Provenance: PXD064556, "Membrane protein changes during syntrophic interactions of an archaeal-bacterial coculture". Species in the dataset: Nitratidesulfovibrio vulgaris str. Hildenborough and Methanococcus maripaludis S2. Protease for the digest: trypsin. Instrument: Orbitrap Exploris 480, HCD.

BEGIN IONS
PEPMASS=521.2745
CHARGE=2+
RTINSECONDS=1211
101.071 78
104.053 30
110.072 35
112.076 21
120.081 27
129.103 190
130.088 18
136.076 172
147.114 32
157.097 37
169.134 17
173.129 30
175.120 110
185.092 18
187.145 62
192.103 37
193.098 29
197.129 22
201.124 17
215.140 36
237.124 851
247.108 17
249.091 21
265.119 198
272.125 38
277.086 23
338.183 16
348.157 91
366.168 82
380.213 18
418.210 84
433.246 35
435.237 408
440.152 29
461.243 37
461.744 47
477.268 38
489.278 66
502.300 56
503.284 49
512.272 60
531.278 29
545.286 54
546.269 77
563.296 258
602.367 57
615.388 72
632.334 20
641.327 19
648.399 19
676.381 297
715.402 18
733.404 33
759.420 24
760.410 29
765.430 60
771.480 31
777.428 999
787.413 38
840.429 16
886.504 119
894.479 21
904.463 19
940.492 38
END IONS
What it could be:
1. TYTLQPYR [very strong, 99%]
Formula: C48H72N12O14 | Calculated mass: 1040.5291 Da | Explained intensity: 73% | Bonds covered: 7 of 7 | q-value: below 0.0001 | Protein's organism: Nitratidesulfovibrio vulgaris | Observed mass: 1040.534 Da | Order taken from the database: none
Fragment annotation: 175.120 = y1 +R, 338.183 = y2 +Y, 435.237 = y3 +P, 563.296 = y4 +Q, 676.381 = y5 +L, 777.428 = y6 +T, 940.492 = y7 +Y, 265.119 = b2 +TY, 366.168 = b3 +T, 418.210 = y3-NH3, 545.286 = y4-H2O, 546.269 = y4-NH3, 759.420 = y6-H2O, 380.213 = y6-H2O 2+, 461.744 = y7-H2O 2+, 247.108 = b2-H2O, 348.157 = b3-H2O, 461.243 = b4-H2O, 237.124 = a2, 512.272 = prec-H2O 2+, 187.145 = TL-CO internal, 197.129 = TL-H2O internal, 215.140 = TL internal, 101.071 = Imm-Q, 136.076 = Imm-Y